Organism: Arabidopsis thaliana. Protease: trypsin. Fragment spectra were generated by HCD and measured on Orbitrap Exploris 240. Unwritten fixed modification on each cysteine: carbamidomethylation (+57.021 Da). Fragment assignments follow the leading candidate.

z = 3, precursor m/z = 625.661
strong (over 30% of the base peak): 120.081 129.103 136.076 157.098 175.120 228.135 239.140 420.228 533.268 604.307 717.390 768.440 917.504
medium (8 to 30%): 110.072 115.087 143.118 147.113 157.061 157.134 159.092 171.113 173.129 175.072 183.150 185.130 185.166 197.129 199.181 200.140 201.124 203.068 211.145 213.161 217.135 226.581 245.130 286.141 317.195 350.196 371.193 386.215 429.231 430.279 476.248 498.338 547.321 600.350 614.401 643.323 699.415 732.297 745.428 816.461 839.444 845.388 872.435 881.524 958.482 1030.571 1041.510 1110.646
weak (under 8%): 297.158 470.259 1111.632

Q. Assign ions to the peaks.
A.
120.081	immonium F
175.072	a2
175.120	y1
203.068	b2
350.196	y7-H2O^2
476.248	y4
533.268	y5
604.307	y6
643.323	PFGNNL internal
717.390	y7
732.297	b7
816.461	y8
845.388	b8
917.504	y9
1041.510	b10-H2O

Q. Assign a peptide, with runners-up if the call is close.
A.
1. SDPFGNNLLTVIAGTAER 0.99

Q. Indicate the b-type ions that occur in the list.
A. b2, b7 and b8.